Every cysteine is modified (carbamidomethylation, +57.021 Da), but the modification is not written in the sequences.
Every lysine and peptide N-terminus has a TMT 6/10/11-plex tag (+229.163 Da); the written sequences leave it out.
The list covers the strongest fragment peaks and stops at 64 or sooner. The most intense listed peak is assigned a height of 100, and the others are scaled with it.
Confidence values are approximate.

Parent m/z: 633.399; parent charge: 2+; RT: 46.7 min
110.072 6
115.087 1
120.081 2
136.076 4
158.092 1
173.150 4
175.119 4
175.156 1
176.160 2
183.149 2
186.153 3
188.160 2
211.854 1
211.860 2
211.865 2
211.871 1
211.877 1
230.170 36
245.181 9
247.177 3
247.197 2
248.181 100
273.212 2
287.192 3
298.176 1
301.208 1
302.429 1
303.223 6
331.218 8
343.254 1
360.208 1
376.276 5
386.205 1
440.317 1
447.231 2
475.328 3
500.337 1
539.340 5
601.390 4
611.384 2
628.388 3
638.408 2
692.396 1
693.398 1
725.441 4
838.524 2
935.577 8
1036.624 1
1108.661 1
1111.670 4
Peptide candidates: {"TPLSVYK": 0.99}
Elemental formula: C54[13C]8H102N10[15N]2O15
Calculated monoisotopic mass: 1264.7797 Da
Matched intensity: 31%
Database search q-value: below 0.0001
Neutral mass: 1264.783 Da
Order not fixed by the main ion series: none
Assignments:
110.072 6 unknown
115.087 1 unknown
120.081 2 unknown
136.076 4 imm. Y
158.092 1 unknown
173.150 4 unknown
175.119 4 unknown
175.156 1 unknown
176.160 2 unknown
183.149 2 unknown
186.153 3 unknown
188.160 2 unknown
211.854 1 unknown
211.860 2 unknown
211.865 2 unknown
211.871 1 unknown
211.877 1 unknown
230.170 36 intact tag
245.181 9 unknown
247.177 3 unknown
247.197 2 unknown
248.181 100 unknown
273.212 2 unknown
287.192 3 unknown
298.176 1 unknown
301.208 1 unknown
302.429 1 unknown
303.223 6 a1
331.218 8 b1
343.254 1 unknown
360.208 1 unknown
376.276 5 y1
386.205 1 unknown
440.317 1 unknown
447.231 2 unknown
475.328 3 unknown
500.337 1 unknown
539.340 5 y2
601.390 4 unknown
611.384 2 unknown
628.388 3 b4
638.408 2 y3
692.396 1 unknown
693.398 1 unknown
725.441 4 y4
838.524 2 y5
935.577 8 y6
1036.624 1 unknown
1108.661 1 unknown
1111.670 4 unknown

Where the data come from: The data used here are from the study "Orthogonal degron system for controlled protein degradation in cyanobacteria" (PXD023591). In terms of species, the sample is from Synechococcus elongatus PCC 7942 = FACHB-805. Experimental condition: strain: PCC 7942; method: TMT labelling, nanoLC-MS/MS Q Exactive HF-X, HCD DDA; mixed conditions: uninduced, 2 h induced, 4 h induced degron system (3 replicates each). Cleavage enzyme: trypsin.